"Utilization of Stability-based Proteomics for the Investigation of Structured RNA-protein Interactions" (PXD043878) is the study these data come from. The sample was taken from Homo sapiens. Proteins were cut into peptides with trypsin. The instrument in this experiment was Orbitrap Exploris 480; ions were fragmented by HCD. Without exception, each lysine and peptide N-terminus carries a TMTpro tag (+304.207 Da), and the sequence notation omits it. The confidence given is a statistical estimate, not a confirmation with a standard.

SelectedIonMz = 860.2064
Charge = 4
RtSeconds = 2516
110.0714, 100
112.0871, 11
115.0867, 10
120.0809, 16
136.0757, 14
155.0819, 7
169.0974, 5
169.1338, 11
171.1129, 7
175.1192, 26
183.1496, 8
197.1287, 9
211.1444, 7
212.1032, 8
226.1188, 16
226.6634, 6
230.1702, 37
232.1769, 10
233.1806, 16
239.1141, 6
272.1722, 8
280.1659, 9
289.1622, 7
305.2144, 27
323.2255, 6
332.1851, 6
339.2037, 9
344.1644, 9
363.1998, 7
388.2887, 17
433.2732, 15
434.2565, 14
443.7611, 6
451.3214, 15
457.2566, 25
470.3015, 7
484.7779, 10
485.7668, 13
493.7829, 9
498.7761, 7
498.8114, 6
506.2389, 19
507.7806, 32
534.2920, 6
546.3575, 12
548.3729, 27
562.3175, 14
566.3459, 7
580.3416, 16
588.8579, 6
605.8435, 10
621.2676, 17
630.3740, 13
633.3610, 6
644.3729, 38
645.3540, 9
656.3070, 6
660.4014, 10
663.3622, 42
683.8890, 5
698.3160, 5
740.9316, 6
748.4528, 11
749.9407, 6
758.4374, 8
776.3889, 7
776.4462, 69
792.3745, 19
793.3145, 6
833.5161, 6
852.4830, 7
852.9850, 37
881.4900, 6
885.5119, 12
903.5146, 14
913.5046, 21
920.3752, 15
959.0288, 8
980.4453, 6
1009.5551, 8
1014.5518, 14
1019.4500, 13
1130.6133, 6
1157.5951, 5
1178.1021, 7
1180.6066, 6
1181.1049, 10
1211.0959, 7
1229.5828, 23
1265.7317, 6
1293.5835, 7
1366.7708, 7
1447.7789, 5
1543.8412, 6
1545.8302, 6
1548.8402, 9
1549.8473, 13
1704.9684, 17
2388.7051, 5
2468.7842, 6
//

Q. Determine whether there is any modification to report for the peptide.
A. Yes. What should be reported: oxidation on M9 and oxidation on M10.

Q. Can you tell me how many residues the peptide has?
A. 24 residues.

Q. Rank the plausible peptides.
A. EQTLHTPVM(+15.99)M(+15.99)QTPQLTSTIMREPK (confidence 99%)

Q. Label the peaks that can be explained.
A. 451.3214 is y1; 548.3729 is y2; 833.5161 is y4; 1265.7317 is y8; 633.3610 is y8^2; 1366.7708 is y9; 683.8890 is y9^2; 1704.9684 is y12; 852.9850 is y12^2; 903.5146 is y13^2; 645.3540 is y14^3; 434.2565 is b1; 562.3175 is b2; 663.3622 is b3; 776.4462 is b4; 913.5046 is b5; 457.2566 is b5^2; 1014.5518 is b6; 507.7806 is b6^2; 605.8435 is b8^2; 1181.1049 is b18^2; 959.0288 is y14-NH3^2; 758.4374 is b4-H2O; 498.7761 is b6-H2O^2; 748.4528 is a4; 885.5119 is a5; 169.1338 is internal PV-CO; 197.1287 is internal PV; 226.1188 is internal PQ; 239.1141 is internal HT; 339.2037 is internal PQL; 344.1644 is internal PVM(+15.99); 110.0714 is imm. H; 112.0871 is imm. R-NH3; 305.2144 is intact tag

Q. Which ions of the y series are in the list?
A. y1, y2, y4, y8, y9, y12, y13 and y14.

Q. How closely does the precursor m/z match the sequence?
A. The mass error is -1.4 ppm, as the calculated m/z is 860.2076.

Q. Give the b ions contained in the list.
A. b1, b2, b3, b4, b5, b6, b8 and b18.

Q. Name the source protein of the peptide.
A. Cohesin subunit SA-2 (STAG2, Q8N3U4), residues 1107 to 1130.